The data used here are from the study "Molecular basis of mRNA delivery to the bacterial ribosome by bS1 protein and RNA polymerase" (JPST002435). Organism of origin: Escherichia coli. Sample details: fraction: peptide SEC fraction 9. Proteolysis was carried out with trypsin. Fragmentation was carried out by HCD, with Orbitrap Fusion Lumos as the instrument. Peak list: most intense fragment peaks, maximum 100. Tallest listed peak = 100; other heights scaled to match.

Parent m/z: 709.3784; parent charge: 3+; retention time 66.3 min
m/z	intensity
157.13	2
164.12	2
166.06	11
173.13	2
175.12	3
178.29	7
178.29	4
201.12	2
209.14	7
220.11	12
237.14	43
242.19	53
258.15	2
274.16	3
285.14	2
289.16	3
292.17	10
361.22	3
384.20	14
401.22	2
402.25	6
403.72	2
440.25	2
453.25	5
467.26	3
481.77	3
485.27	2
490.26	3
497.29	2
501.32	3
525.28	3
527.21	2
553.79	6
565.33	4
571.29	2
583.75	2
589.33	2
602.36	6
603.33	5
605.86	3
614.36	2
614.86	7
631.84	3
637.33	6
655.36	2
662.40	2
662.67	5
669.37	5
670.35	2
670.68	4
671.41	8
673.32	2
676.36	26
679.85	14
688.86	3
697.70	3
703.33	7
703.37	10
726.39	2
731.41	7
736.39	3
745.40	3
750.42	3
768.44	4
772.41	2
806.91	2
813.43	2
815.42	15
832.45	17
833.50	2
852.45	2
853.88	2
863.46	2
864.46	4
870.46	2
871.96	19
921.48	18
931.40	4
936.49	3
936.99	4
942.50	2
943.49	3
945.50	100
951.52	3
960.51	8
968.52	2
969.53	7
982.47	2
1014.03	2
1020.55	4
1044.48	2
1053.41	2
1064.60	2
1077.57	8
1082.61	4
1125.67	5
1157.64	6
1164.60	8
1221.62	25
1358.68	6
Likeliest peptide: VHFISALHGSGVGNLFESVR
Reliability: very strong, 99%
Error: +3.1 ppm | Explained intensity: 58% | Bonds covered: 17 of 19 | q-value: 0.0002 | Source protein: GTPase Der (der, P0A6P6) | Position in protein: 350-369 | Taxon: Escherichia coli
What each peak is: y18++ = 945.50 | b2 = 237.14 | y19+++ = 676.36 | y12 = 1221.62 | y17++ = 871.96 | y8 = 921.48 | y16++ = 815.42 | b3 = 384.20 | y13++ = 679.85 | precursor-H2O+++ = 703.37 | y10 = 1077.57 | y11 = 1164.60 | a2 = 209.14 | y13 = 1358.68 | y5 = 637.33 | b11++ = 553.79 | b8++ = 453.25 | b12++ = 603.33 | y9 = 1020.55 | y18-NH3++ = 936.99 | b7 = 768.44 | y7 = 864.46 | y3 = 361.22 | b9++ = 481.77 | b15++ = 745.40 | y18-H2O++ = 936.49 | b14++ = 688.86 | y1 = 175.12 | y14++ = 736.39 | y4 = 490.26 | b10++ = 525.28 | y6 = 750.42 | b13++ = 631.84 | internal-HF = 285.14 | internal-IS-CO = 173.13 | y17-NH3++ = 863.46 | b4 = 497.29 | internal-IS = 201.12 | b6 = 655.36 | y19++ = 1014.03 | y16-NH3++ = 806.91